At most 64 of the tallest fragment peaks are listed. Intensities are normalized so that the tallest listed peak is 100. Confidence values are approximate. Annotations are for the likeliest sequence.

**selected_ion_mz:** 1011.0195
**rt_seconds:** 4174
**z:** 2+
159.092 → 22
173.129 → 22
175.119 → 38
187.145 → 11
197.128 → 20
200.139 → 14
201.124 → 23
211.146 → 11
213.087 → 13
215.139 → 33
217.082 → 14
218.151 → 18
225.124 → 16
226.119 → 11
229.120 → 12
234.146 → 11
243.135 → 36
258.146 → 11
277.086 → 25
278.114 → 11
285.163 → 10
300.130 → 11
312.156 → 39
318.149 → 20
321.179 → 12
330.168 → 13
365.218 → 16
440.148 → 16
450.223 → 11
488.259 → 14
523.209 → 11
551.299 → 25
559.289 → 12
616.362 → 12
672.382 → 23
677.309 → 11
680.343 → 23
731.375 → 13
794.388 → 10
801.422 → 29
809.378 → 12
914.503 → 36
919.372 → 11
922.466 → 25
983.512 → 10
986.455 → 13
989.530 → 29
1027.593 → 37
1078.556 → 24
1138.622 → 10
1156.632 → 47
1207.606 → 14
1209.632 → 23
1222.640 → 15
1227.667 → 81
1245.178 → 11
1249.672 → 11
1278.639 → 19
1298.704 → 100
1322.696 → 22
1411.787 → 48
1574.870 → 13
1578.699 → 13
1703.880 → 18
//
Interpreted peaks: 175.119 (y1 +R) | 488.259 (y5) | 559.289 (y6 +A) | 672.382 (y7 +L) | 801.422 (y8 +E) | 914.503 (y9 +L) | 1027.593 (y10 +I) | 1156.632 (y11 +E) | 1227.667 (y12 +A) | 1298.704 (y13 +A) | 1411.787 (y14 +L) | 1574.870 (y15 +Y) | 1703.880 (y16 +E) | 318.149 (b3 +AVM[+15.9949]) | 794.388 (b7) | 1138.622 (y11-H2O) | 440.148 (internal M[+15.9949]EY)
Likeliest peptide: AVM[+15.9949]EYLAAEILELAGNAAR
Assignment confidence: 99%
PTMs: oxidation on M3; Monoisotopic mass: 2020.0299 Da; Error: -2.7 ppm; Cleavages seen: 13 of 18; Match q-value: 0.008; Neutral mass: 2020.024 Da

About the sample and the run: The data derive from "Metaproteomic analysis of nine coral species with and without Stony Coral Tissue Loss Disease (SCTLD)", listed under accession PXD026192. Experimental condition: organism: Pseudodiploria strigosa; material: coral nubbin (tissue with skeleton). Enzymatic digestion was performed using trypsin. Run on Orbitrap Fusion Lumos.